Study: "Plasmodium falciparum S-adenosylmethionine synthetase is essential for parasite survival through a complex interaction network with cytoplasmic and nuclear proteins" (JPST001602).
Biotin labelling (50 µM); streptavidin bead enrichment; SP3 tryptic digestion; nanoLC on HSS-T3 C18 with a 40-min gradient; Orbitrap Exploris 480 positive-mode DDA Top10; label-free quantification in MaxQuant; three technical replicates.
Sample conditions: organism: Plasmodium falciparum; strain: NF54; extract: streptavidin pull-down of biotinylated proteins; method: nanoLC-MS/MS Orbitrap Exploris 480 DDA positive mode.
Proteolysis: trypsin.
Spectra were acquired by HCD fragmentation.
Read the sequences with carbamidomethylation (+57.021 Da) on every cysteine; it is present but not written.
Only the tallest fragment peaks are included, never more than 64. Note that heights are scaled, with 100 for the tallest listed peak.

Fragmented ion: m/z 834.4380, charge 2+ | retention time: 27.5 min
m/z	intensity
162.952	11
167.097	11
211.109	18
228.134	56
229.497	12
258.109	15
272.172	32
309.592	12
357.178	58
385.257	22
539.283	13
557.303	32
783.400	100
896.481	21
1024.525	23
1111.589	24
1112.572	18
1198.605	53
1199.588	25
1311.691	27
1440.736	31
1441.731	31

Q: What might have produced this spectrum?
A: VQELSSQLPEGDIPR
Match probability: 99%

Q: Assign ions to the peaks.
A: y2 272.17, y3 385.26, y7 783.40, y8 896.48, y9 1024.53, y10 1111.59, y11 1198.61, y12 1311.69, y13 1440.74, b2 228.13, b3 357.18, b5 557.30, b2-NH3 211.11, b5-H2O 539.28, internal QE 258.11, y13 iso1 1441.73

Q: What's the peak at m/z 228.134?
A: The peak at m/z 228.134 belongs to b2, i.e. the first 2 residues (VQ), charge 1+.